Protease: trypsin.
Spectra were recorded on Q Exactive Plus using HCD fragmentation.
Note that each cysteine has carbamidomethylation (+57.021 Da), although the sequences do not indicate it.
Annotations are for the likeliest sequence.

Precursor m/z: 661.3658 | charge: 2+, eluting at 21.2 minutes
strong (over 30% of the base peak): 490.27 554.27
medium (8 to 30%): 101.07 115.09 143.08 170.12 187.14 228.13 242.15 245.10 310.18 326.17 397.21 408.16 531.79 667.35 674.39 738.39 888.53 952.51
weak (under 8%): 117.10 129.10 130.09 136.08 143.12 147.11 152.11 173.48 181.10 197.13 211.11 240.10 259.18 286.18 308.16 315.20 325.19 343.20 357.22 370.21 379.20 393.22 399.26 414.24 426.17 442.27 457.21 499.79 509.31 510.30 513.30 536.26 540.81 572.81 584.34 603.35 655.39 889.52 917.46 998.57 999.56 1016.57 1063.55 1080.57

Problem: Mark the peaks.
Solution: y1+ +K at 147.11, y2+ +Y at 310.18, y3+ +M[Oxidation] at 457.21, y4+ +P at 554.27, y5+ +I at 667.35, y6+ +A at 738.39, y7+ +K[hydroxyisobutyryl] at 952.51, y8+ +Q at 1080.57, b2+ +AA at 143.08, b3+ +V at 242.15, b4+ +Q at 370.21, b5+ +K[hydroxyisobutyryl] at 584.34, b6+ +A at 655.39, y1-H2O+ at 129.10, y1-NH3+ at 130.09, y3-CH4SO+ at 393.22, y4-CH4SO+ at 490.27, y4-H2O+ at 536.26, y5-CH4SO+ at 603.35, y6-CH4SO+ at 674.39, y8-CH4SO+ at 1016.57, y8-NH3+ at 1063.55, a2+ at 115.09, internal-K[hydroxyisobutyryl]AI at 399.26, internal-PM[Oxidation]Y at 408.16, internal-QK[hydroxyisobutyryl]A at 414.24, internal-VQK[hydroxyisobutyryl] at 442.27, internal-AVQK[hydroxyisobutyryl] at 513.30, immonium Q at 101.07, immonium Y at 136.08

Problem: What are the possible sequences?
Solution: AAVQK[hydroxyisobutyryl]AIPM[Oxidation]YK, probable

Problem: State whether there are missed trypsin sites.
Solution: None were missed.

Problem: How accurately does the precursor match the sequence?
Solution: The calculated m/z is 661.3629, so the error is +4.5 ppm.

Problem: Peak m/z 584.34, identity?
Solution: You are looking at b5+ at m/z 584.34, which corresponds to the first 5 residues (AAVQK), charge 1+.